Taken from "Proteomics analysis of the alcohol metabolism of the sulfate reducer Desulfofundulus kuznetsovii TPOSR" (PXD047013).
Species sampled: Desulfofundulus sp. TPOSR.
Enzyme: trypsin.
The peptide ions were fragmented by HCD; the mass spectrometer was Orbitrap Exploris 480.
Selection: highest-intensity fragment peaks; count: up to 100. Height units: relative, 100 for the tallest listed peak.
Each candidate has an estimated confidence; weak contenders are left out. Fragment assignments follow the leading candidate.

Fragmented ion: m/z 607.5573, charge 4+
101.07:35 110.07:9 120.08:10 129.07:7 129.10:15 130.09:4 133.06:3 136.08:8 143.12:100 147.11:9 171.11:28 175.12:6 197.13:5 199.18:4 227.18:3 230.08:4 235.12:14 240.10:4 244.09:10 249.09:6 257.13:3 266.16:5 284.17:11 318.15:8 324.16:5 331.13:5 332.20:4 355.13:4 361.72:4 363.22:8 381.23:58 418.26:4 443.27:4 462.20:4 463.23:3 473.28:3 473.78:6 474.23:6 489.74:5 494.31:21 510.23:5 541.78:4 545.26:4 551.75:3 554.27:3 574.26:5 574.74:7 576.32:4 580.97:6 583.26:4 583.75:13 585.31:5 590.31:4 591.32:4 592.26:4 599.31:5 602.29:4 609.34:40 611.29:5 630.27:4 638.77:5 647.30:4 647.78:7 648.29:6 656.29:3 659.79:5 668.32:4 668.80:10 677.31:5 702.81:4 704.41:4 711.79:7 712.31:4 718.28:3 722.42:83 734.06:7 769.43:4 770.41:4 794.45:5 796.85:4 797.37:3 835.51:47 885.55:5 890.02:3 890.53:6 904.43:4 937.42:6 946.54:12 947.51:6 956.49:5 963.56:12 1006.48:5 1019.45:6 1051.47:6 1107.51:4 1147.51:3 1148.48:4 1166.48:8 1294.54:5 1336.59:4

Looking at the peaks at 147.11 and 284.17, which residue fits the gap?
Observed difference: 137.06. Matching residue: histidine (H). Residue mass: 137.06.

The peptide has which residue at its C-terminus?
Residue: lysine (K).

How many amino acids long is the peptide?
Residues: 21.

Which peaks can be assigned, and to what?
{"y1+ +K": 147.11, "y2+ +H": 284.17, "y3+ +P": 381.23, "y4+ +L": 494.31, "y5+ +D": 609.34, "y6+ +L": 722.42, "y6++": 361.72, "y7+ +I": 835.51, "y7++": 418.26, "y8+ +Q": 963.56, "b2+ +GL": 171.11, "b3+ +M(ox)": 318.15, "b9+": 1006.48, "b10+ +T": 1107.51, "b10++": 554.27, "b11++ +N": 611.29, "b12+ +D": 1336.59, "b12++": 668.80, "b14++ +QQ": 796.85, "y1-H2O+": 129.10, "y1-NH3+": 130.09, "y2-H2O+": 266.16, "y3-H2O+": 363.22, "y5-H2O+": 591.32, "y6-H2O+": 704.41, "y8-NH3+": 946.54, "y8-H2O++": 473.28, "y8-NH3++": 473.78, "b10-H2O++": 545.26, "b12-H2O++": 659.79, "a2+": 143.12, "int. IL-CO": 199.18, "int. IL": 227.18, "int. ND": 230.08, "int. PH": 235.12, "int. DQ": 244.09, "int. M(ox)T": 249.09, "int. QQ": 257.13, "int. TND": 331.13, "int. DLPH": 463.23, "imm. Q": 101.07, "imm. H": 110.07, "imm. Y": 136.08}

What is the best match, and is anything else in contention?
GLM(ox)TTVHSYTNDQQILDLPHK 99%